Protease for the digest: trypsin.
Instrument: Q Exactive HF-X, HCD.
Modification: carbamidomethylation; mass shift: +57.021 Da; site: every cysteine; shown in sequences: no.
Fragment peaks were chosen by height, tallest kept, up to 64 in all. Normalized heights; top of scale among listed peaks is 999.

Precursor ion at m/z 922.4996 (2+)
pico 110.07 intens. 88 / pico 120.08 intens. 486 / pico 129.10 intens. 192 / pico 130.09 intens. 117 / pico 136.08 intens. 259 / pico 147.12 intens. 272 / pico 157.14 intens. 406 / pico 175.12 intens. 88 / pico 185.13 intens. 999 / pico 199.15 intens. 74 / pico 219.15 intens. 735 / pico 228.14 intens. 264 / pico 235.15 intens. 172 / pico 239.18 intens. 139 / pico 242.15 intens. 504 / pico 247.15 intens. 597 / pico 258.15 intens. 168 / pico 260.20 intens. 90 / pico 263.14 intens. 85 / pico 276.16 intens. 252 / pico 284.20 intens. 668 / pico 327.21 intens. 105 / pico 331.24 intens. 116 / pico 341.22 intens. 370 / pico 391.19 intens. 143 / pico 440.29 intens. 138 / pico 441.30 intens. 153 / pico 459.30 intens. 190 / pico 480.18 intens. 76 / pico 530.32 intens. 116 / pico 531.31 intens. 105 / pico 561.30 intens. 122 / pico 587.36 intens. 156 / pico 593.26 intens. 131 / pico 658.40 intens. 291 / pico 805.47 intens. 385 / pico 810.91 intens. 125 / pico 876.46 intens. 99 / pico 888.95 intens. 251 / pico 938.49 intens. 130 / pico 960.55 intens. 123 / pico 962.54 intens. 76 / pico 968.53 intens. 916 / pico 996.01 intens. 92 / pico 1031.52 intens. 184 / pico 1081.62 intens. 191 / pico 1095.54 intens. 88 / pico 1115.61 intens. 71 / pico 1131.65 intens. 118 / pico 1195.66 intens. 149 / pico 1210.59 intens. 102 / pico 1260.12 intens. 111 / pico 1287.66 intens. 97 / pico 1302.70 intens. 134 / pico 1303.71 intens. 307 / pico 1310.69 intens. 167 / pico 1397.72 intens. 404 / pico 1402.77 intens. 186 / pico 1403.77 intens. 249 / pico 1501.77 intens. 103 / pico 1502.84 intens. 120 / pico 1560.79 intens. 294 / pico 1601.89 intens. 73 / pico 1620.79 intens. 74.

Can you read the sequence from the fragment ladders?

The precursor has m/z 922.4996 and charge 2+, which gives a neutral mass of 1842.985 Da.

y ladder, starting at 19.018 for water plus a proton, read from the C-terminus:
y1 147.12: +128.10 = K
y2 260.20: +113.08 = L/I
y3 331.24: +71.04 = A
y4 459.30: +128.06 = Q
y5 587.36: +128.06 = Q
y6 658.40: +71.04 = A
y7 805.47: +147.07 = F
y8 968.53: +163.06 = Y
y9 1081.62: +113.09 = L/I
y10 1195.66: +114.04 = N
y11 1310.69: +115.03 = D
y12 1397.72: +87.03 = S
y13 1560.79: +163.07 = Y
Taking the last y ion from MH+ leaves 283.20 = residues left unassigned

b ladder, read from the N-terminal end, beginning with a proton (1.007):
b2 185.13: +184.12 = a gap (could be A + L/I, in either order)
b3 284.20: +99.07 = V
b? 876.46: +592.26 = residues left unassigned

What the steps support is <gap 184.12>VYSDNLYFAQQALK; they leave the rest open. Any L could be I.

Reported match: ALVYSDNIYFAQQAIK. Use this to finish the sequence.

184.12 Da is AL, whose residues add up to 184.121.
Peptide mass: 1842.952 Da (calculated).

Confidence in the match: 0.99
Ion assignments:
  120.08 immonium F
  129.10 y(1)-H2O
  130.09 y(1)-NH3
  136.08 immonium Y
  147.12 y(1)
  157.14 a(2)
  185.13 b(2)
  228.14 internal NI
  235.15 internal VY-CO
  260.20 y(2)
  263.14 internal VY
  284.20 b(3)
  331.24 y(3)
  459.30 y(4)
  480.18 internal YSDN
  587.36 y(5)
  658.40 y(6)
  805.47 y(7)
  876.46 b(8)
  968.53 y(8)
  1081.62 y(9)
  1195.66 y(10)
  1310.69 y(11)
  1397.72 y(12)
  1560.79 y(13)